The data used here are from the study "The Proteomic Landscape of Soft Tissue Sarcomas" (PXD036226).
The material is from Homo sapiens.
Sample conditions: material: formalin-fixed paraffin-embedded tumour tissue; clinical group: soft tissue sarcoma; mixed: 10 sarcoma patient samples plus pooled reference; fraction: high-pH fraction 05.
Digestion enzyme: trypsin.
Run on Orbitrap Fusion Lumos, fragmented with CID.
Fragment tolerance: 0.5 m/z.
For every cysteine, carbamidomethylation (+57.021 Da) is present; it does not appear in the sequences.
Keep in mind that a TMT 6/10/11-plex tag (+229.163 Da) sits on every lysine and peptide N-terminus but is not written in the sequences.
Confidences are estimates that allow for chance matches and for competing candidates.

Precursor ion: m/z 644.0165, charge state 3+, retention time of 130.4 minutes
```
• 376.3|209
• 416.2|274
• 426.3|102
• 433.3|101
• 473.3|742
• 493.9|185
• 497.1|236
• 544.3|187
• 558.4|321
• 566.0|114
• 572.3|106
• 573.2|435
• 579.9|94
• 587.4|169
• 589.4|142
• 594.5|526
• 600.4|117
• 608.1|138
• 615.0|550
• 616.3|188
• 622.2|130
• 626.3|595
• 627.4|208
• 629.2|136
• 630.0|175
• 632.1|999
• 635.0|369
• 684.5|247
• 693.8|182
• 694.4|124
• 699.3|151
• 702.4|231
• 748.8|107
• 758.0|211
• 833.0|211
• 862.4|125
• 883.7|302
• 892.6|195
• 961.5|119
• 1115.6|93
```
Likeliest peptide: FLSYFVELGTQPATQ, probability 90%
Modifications: only the fixed ones | Monoisotopic mass: 1929.0087 Da | Explained intensity: 28% | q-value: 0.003 | Protein: Apolipoprotein A-II (APOA2, P02652) | Measured neutral mass: 1929.028 Da | Cleavage: one end was not made by the enzyme | Stretches of unproven order: F1-E7, G9-T10, P12-T14
Assignments: 615.0 = b8++, 558.4 = b7++, 883.7 = b14-H2O++, 416.2 = y4, 702.4 = y7, 833.0 = b13-H2O++, 758.0 = b11++, 892.6 = b14++, 544.3 = y5, 693.8 = b10++, 1115.6 = b7